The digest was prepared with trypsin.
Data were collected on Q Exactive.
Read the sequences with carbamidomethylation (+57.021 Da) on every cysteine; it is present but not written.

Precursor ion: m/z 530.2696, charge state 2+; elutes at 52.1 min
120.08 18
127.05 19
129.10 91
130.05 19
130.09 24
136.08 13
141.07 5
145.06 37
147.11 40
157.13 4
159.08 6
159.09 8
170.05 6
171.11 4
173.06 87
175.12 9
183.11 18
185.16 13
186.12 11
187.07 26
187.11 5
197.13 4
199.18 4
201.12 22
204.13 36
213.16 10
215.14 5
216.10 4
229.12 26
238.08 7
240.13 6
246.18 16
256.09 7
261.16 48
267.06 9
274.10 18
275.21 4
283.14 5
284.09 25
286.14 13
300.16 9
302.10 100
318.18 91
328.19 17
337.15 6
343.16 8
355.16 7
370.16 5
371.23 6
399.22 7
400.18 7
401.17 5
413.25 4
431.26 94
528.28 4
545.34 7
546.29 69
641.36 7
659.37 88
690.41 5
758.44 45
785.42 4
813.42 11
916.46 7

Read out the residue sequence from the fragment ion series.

The 2+ precursor ion, m/z 530.2696, has neutral mass 1058.525 Da.

Start at 19.018 (water plus a proton) and follow the y series from the C-terminus:
y1 147.11: +128.09 = K
y2 204.13: +57.02 = G
y3 261.16: +57.03 = G
y4 318.18: +57.02 = G
y5 431.26: +113.08 = L/I
y6 546.29: +115.03 = D
y7 659.37: +113.08 = L/I
y8 758.44: +99.07 = V
Difference between MH+ and the last y ion: 301.09 = possibly D + W

The b ions, taken from the N-terminus, build up from a proton (1.007):
b2 173.06: +172.05 = possibly D + G
b3 302.10: +129.04 = E
b4 401.17: +99.07 = V

Combined: {172.05}EVLDLGGGK. These steps give only the mass of each gap. Leu and Ile weigh the same, so both are written L.

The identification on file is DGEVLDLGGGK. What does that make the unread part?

172.05 = DG (calculated 172.048)
Calculated mass 1058.524 Da; observed 1058.525 Da.

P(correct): 99%
Peak annotations:
y1-H2O: 129.10
y1-NH3: 130.09
a2: 145.06
y1: 147.11
GE-CO internal: 159.08
LG internal: 171.11
b2: 173.06
VL-CO internal: 185.16
y2-H2O: 186.12
GE internal: 187.07
y2-NH3: 187.11
EV-CO internal: 201.12
y2: 204.13
VL internal: 213.16
EV internal: 229.12
y3: 261.16
a3: 274.10
b3-H2O: 284.09
GEV internal: 286.14
b3: 302.10
y4: 318.18
VLD internal: 328.19
DLGG internal: 343.16
GEVL internal: 399.22
b4: 401.17
y5: 431.26
y6-H2O: 528.28
y6: 546.29
y7-H2O: 641.36
y7: 659.37
y8: 758.44